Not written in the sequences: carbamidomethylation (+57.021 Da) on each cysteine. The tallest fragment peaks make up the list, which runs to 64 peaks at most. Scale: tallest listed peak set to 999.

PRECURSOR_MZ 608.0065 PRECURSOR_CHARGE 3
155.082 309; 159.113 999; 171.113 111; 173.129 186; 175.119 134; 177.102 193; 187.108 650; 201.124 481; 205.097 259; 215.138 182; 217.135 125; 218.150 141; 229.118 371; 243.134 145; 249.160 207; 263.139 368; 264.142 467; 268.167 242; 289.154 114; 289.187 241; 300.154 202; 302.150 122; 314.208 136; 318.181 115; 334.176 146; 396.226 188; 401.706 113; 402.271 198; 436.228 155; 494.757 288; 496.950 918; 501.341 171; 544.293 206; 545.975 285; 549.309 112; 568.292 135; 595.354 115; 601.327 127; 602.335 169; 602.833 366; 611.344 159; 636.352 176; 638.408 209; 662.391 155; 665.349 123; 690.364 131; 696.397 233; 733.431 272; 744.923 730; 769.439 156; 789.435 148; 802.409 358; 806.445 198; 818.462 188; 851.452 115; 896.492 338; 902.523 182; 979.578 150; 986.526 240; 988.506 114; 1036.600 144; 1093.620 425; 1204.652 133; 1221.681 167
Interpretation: SVFPGIQGGPLMHVIAAK
Estimated confidence: 0.99
PTMs: none
Calculated monoisotopic mass: 1820.9971 Da
Precursor mass error: +0.3 ppm
Matched intensity: 53%
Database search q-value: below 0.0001
Protein: Serine hydroxymethyltransferase (glyA, O66776)
Position in protein: 249-266
Species: Aquifex aeolicus
Peak assignments: {"155.082": "internal PG", "159.113": "a2", "171.113": "internal GI", "187.108": "b2", "201.124": "y2-NH3", "218.150": "y2", "268.167": "internal PGI", "289.187": "y3", "302.150": "internal FPG", "334.176": "b3", "396.226": "internal PGIQ", "402.271": "y4", "496.950": "y15^3+", "501.341": "y5", "545.975": "y16^3+", "602.335": "precursor-NH3^3+", "602.833": "y12-NH3^2+", "611.344": "y12^2+", "696.397": "y14^2+", "744.923": "y15^2+", "769.439": "y7", "818.462": "y16^2+", "979.578": "y9", "1036.600": "y10", "1093.620": "y11", "1204.652": "y12-NH3", "1221.681": "y12"}

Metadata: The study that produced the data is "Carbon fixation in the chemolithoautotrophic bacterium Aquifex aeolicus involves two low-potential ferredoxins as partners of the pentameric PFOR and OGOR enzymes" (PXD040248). Source organism: Aquifex aeolicus. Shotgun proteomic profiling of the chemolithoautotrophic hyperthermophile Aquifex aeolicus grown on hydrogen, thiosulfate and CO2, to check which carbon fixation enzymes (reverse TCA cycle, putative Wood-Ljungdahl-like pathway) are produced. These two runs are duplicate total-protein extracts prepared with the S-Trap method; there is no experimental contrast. Sample conditions: strain: VF5; material: cells; medium: SME mineral medium with thiosulfate under H2/CO2; time: late exponential phase; extract: total protein extract (5% SDS), S-Trap digestion. Protease: trypsin. Data were collected with HCD fragmentation on Q Exactive.